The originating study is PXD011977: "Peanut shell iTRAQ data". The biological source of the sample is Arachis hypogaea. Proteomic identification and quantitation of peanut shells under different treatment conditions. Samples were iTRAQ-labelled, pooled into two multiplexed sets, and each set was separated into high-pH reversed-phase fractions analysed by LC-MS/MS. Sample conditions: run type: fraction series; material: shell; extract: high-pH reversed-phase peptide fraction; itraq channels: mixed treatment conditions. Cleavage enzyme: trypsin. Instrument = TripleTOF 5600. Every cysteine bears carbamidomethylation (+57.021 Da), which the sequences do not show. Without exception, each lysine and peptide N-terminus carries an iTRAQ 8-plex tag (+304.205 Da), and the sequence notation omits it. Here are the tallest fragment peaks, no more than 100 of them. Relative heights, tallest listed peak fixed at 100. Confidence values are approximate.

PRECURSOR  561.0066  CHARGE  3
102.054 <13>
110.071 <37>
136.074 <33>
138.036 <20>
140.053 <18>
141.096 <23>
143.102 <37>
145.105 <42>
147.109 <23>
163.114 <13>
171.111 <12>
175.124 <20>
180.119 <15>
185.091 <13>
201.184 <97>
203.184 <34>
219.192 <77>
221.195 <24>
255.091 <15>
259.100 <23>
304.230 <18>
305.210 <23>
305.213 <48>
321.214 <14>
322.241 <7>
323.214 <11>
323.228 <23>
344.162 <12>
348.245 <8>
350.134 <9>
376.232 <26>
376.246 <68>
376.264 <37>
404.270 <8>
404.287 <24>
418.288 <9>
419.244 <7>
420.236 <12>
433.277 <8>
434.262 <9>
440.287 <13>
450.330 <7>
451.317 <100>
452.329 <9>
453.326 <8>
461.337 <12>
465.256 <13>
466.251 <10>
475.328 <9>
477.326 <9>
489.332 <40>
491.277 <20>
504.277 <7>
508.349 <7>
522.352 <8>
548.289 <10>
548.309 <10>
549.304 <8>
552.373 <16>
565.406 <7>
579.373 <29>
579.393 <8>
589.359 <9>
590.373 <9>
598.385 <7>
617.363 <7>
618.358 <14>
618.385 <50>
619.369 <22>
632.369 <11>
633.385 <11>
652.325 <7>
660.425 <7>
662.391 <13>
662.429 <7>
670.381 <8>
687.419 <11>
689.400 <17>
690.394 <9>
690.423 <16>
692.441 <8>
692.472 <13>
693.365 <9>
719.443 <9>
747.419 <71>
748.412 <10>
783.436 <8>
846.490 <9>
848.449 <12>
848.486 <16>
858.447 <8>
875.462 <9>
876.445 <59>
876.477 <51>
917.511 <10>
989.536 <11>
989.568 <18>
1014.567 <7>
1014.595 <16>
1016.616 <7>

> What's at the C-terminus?
K (lysine).

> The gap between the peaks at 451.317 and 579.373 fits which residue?
A gap of 128.056 fits glutamine (Q), residue mass 128.059.

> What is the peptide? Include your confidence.
1. ALEEELLQK (0.99)

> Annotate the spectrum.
{"y1": 451.32, "b4": 747.42, "b1": 376.25, "b5": 876.48, "b3": 618.39, "cleaved tag": 305.21, "b2": 489.33, "y2": 579.37, "imm. E": 102.05, "y3": 692.47, "a2": 461.34, "b6": 989.54, "a3": 590.37, "b5-H2O": 858.45}